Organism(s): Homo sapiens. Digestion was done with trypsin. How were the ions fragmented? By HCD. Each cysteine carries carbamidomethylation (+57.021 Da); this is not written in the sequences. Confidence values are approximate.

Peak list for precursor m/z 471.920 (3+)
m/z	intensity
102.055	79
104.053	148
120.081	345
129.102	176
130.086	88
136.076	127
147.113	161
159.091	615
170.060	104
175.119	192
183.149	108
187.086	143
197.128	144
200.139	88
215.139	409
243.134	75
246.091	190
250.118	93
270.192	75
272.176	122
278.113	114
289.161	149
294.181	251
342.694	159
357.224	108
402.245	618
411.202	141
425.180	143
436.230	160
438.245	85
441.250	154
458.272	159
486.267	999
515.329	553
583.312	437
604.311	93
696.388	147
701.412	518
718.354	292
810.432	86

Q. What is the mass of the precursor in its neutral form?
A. Using (m/z − 1.00728) × 3, the mass is 1412.738 Da.

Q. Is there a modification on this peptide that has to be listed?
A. Modifications to report: none.

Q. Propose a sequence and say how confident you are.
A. RISEPINYFFK
Estimated probability: 0.90
Runners-up: none found

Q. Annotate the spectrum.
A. b4 486.267, immonium F 120.081, y5 718.354, y2 294.181, y1-H2O 129.102, y1 147.113, a4 458.272, y3 441.250, int NYF 425.180, immonium Y 136.076, b3 357.224, y4 604.311, y1-NH3 130.086, immonium E 102.055, b2 270.192

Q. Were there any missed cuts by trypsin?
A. Cleavage was missed after R1, for a total of 1.

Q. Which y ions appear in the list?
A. y1, y2, y3, y4 and y5.